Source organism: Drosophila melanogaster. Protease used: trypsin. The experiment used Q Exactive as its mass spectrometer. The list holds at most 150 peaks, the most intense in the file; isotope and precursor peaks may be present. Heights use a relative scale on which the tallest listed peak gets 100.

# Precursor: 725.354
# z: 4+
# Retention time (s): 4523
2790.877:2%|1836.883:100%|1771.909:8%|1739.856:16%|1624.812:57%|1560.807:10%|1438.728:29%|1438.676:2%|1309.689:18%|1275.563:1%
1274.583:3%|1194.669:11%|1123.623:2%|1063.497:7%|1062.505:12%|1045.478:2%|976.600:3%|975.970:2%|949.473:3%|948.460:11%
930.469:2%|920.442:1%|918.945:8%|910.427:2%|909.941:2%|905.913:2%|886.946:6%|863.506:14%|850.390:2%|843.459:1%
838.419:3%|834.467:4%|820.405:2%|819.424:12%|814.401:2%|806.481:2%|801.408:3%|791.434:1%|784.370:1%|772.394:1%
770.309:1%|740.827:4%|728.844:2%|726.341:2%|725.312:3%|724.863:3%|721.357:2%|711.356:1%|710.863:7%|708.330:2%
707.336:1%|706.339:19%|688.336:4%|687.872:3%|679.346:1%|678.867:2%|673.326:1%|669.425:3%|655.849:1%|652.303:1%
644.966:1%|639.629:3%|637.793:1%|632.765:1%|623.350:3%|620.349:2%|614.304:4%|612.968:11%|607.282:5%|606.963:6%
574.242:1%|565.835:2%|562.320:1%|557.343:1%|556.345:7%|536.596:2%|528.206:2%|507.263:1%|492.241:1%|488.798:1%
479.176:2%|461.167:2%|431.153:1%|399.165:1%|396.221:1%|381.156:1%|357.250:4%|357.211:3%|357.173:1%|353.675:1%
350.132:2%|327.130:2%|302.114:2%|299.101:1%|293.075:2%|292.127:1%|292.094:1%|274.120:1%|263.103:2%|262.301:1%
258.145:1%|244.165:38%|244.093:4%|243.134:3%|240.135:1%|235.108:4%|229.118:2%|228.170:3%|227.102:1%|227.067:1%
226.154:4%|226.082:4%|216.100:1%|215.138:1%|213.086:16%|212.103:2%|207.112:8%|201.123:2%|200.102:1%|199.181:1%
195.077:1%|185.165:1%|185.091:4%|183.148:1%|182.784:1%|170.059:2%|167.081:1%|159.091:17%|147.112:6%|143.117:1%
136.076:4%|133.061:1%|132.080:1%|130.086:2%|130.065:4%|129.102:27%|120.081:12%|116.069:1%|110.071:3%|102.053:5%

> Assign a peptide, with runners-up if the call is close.
VKESFDIENPDWEDAM[Oxidation]LGHIAQLPK
Posterior probability: 99%
Other candidates: none

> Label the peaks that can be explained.
y1+ 147.112 | y2+ 244.165 | y3+ 357.250 | y5+ 556.345 | y6+ 669.425 | y7+ 806.481 | y8+ 863.506 | y9+ 976.600 | y9++ 488.798 | y10+ 1123.623 | y10++ 562.320 | y11+ 1194.669 | y12+ 1309.689 | y13+ 1438.728 | y14+ 1624.812 | y15+ 1739.856 | y16+ 1836.883 | y16++ 918.945 | y16+++ 612.968 | y17++ 975.970 | b2+ 228.170 | b3+ 357.211 | b6+ 706.339 | b6++ 353.675 | b7+ 819.424 | b8+ 948.460 | b9+ 1062.505 | b11+ 1274.583 | b11++ 637.793 | y1-H2O+ 129.102 | y1-NH3+ 130.086 | y2-H2O+ 226.154 | y13-H2O++ 710.863 | y13-NH3++ 711.356 | y14-CH4SO+ 1560.807 | y16-CH4SO++ 886.946 | y16-H2O++ 909.941 | y16-NH3++ 910.427 | b6-H2O+ 688.336 | b7-H2O+ 801.408 | b9-NH3+ 1045.478 | int PD-CO 185.091 | int AQ 200.102 | int DI-CO 201.123 | int SF-CO 207.112 | int NP 212.103 | int PD 213.086 | int IE-CO 215.138 | int EN-H2O 226.082 | int DI 229.118 | int SF 235.108 | int KE-H2O 240.135 | int IE 243.134 | int EN 244.093 | int KE 258.145 | int FD 263.103 | int DW 302.114 | int NPD 327.130 | int SFD 350.132 | int IEN 357.173 | int PDW 399.165 | int DWE 431.153 | int ESFD 479.176 | int KESF 492.241 | int PDWE 528.206 | imm(E) 102.053 | imm(H) 110.071 | imm(F) 120.081 | imm(W) 159.091 | y5+ isotope 557.343 | b6+ isotope 707.336

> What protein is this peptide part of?
FI21268p1 (anon-WO0140519.53, Q8IRH9), residues 133 to 157 (shared; other genes: 1).